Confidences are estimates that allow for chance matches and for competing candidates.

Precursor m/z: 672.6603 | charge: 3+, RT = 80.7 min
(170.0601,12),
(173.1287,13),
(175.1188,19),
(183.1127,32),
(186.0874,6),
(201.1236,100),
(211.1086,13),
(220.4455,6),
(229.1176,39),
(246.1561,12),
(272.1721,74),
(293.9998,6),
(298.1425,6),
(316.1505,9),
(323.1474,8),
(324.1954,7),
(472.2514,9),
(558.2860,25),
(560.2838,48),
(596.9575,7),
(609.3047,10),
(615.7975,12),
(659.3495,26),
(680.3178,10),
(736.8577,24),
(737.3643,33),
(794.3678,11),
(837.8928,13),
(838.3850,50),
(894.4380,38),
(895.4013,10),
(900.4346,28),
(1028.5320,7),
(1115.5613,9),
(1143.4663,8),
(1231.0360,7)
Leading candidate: EVLSDLEDSKYQHAEPR
P(correct): 99%
Calculated monoisotopic mass: 2014.9596 Da | Error: -0.3 ppm | Explained intensity: 66% | Bond coverage: 14 of 16 | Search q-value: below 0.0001 | Protein match: AMP deaminase (ampd-1, A0A2C9C377)
Peak annotations:
- y1, 175.12
- y2, 272.17
- y4, 472.25
- y5, 609.30
- y6, 737.36
- y7, 900.43
- y8, 1028.53
- y9, 1115.56
- y9²⁺, 558.29
- y10²⁺, 615.80
- y11²⁺, 680.32
- y12²⁺, 736.86
- y13²⁺, 794.37
- y14²⁺, 837.89
- y15²⁺, 894.44
- b2, 229.12
- b2-H2O, 211.11
- b3-H2O, 324.20
- a2, 201.12
- int AEP, 298.14
- int LSD, 316.15

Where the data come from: Taxonomy: Caenorhabditis elegans. Conditions of this sample: material: whole animals, neuronal proteins labelled by TurboID; genotype: pan-neuronal pkc-1(A160E) gain of function; pan-neuronal TurboID; time: young adult; extract: streptavidin-enriched proteins, total peptides. Digestion protease: trypsin. The instrument in this experiment was Q Exactive HF; ions were fragmented by HCD.